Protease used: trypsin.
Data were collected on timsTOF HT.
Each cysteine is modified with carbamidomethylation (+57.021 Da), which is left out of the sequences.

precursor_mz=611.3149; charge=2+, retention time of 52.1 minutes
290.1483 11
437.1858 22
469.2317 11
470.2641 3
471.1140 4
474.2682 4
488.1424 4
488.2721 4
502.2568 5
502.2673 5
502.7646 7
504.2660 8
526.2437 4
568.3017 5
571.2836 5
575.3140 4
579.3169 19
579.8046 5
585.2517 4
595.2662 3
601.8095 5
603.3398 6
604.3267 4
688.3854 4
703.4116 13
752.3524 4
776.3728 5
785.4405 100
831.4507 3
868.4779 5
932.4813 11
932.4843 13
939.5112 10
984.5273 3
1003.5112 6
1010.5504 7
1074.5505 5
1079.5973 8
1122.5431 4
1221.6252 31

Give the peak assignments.
575.31 y5; 688.39 y6 +I; 785.44 y7 +P; 932.48 y8 +M[+15.9949]; 1003.51 y9 +A; 502.26 y9 2+; 1074.55 y10 +A; 290.15 b3 +FAA; 437.19 b4 +M[+15.9949]; 776.37 b7 +PIE; 868.48 y8-CH4SO; 939.51 y9-CH4SO; 470.26 y9-CH4SO 2+; 1010.55 y10-CH4SO; 579.32 precursor-CH4SO 2+; 1221.63 precursor; 469.23 int. PIEE; 568.30 int. PIEEV

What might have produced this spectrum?
FAAM[+15.9949]PIEEVAK
Match confidence: almost certain, 99%

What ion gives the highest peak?
For m/z 785.4405, the assignment is y7: the last 7 residues (PIEEVAK), charge 1+.